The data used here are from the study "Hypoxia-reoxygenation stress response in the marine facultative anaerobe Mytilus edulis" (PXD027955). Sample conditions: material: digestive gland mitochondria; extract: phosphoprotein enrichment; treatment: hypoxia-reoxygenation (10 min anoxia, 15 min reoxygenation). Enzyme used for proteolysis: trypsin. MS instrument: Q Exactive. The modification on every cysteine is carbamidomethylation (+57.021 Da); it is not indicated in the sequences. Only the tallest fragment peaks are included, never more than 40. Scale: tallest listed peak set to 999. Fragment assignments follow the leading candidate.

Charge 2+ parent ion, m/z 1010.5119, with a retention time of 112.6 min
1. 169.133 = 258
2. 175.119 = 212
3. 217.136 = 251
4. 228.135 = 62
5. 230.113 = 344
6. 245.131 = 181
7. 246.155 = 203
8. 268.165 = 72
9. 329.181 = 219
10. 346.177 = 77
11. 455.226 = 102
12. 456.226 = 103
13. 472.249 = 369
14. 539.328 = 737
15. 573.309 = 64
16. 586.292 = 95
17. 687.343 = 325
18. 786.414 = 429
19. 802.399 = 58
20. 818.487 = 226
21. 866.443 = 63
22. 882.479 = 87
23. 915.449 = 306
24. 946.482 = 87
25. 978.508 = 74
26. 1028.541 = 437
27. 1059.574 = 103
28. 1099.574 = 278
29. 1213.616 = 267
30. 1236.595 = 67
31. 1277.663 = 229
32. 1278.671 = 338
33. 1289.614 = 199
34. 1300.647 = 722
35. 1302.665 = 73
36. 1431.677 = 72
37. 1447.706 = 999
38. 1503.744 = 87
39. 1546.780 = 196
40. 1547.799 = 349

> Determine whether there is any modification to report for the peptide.
No reportable modification.

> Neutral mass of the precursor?
In daltons, 2019.009, from (m/z − 1.00728) × 2.

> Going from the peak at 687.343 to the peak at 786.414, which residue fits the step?
The gap is 99.071, which matches valine (V), residue mass 99.068.

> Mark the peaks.
y1 +R	175.119
y2 +A	246.155
y4 +PE	472.249
y5 +N	586.292
y6 +T	687.343
y7 +V	786.414
y8 +E	915.449
y9 +L	1028.541
y10 +A	1099.574
y11 +N	1213.616
y12 +S	1300.647
y13 +F	1447.706
y14 +V	1546.780
b2 +LM	245.131
b3 +T	346.177
b5 +QV	573.309
y4-17	455.226
b4-18	456.226
a2	217.136
int(QV)	228.135
int(TQ)	230.113
int(TQV)	329.181

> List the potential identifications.
LMTQVFSNALEVTNPEAR (firm, 99%)

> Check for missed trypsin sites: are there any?
None were missed.

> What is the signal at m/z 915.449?
The ion observed at m/z 915.449 is y8. It represents the last 8 residues (EVTNPEAR), charge 1+.

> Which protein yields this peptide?
Uncharacterized protein (MEDL_62771, A0A8S3V8T9), residues 293 to 310.

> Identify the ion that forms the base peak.
mz=1447.706; ion=y13; description=the last 13 residues (FSNALEVTNPEAR), charge 1+